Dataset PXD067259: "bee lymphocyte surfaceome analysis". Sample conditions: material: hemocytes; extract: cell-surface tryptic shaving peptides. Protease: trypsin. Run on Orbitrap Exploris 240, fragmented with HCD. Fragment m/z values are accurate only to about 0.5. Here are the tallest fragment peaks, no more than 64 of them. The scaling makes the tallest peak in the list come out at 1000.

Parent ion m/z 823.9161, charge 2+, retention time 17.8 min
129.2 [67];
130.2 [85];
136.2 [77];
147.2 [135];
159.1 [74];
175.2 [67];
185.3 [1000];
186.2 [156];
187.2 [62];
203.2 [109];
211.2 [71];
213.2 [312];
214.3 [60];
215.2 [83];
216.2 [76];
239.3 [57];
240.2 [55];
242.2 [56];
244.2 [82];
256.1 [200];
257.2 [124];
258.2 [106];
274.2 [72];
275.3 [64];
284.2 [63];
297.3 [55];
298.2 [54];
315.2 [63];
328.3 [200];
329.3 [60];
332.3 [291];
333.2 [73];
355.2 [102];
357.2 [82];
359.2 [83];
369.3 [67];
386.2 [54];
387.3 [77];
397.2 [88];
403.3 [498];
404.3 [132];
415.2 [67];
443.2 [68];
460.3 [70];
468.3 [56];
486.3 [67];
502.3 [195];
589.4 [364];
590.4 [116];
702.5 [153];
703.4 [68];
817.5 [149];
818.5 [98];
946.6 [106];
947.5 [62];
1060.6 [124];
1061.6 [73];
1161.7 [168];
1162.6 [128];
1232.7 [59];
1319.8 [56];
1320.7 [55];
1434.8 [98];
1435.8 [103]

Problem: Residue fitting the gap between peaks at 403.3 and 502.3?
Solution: The gap comes to 99.0. The residue that fits is valine (V), residue mass 99.1.

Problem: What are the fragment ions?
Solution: {"y1": 147.2, "y2": 275.3, "y3": 332.3, "y4": 403.3, "y5": 502.3, "y6": 589.4, "y7": 702.5, "y8": 817.5, "y9": 946.6, "y10": 1060.6, "y11": 1161.7, "y12": 1232.7, "y13": 1319.8, "y14": 1434.8, "b2": 213.2, "b3": 328.3, "b4": 415.2, "b5": 486.3, "y1-18": 129.2, "y1-17": 130.2, "y3-17": 315.2, "y4-17": 386.2, "b4-18": 397.2, "b5-18": 468.3, "a2": 185.3, "a4": 387.3, "y4 iso1": 404.3, "y6 iso1": 590.4, "y7 iso1": 703.4, "y8 iso1": 818.5, "y9 iso1": 947.5, "y10 iso1": 1061.6, "y11 iso1": 1162.6, "y13 iso1": 1320.7, "y14 iso1": 1435.8}

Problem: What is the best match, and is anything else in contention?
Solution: LVDSATNEDISVAGQK
Estimated confidence: very high, 99%

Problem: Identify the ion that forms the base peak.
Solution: The annotation at m/z 185.3 is a2, which stands for the first 2 residues (LV), charge 1+, minus CO.

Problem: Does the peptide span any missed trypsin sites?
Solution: Zero missed sites.